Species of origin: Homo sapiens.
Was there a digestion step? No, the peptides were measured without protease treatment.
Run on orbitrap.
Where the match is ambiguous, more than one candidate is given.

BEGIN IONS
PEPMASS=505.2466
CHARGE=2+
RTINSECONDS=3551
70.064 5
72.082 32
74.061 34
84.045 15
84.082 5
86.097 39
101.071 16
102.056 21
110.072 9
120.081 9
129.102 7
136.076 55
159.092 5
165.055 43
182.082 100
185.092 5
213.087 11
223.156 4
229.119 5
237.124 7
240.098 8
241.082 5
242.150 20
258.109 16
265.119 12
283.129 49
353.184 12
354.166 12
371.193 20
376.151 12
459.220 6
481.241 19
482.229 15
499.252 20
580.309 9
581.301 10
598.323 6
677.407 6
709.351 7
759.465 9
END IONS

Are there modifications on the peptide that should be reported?
No.

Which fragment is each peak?
182.082: y1 +Y
283.129: y2 +T
258.109: b2 +QE
371.193: b3 +L
499.252: b4 +Q
598.323: b5 +V
265.119: y2-18
240.098: b2-18
241.082: b2-17
353.184: b3-18
354.166: b3-17
481.241: b4-18
482.229: b4-17
580.309: b5-18
709.351: b6-18
101.071: a1
229.119: internal VE
242.150: internal LQ
72.082: imm V
74.061: imm T
84.045: imm E-18
86.097: imm L/I
102.056: imm E
136.076: imm Y

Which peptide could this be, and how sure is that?
1. QELQVETY 0.99

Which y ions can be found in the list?
y1 and y2.

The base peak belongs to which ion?
m/z 182.082, ion y1, the last residue (Y), charge 1+.

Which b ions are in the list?
b2, b3, b4 and b5.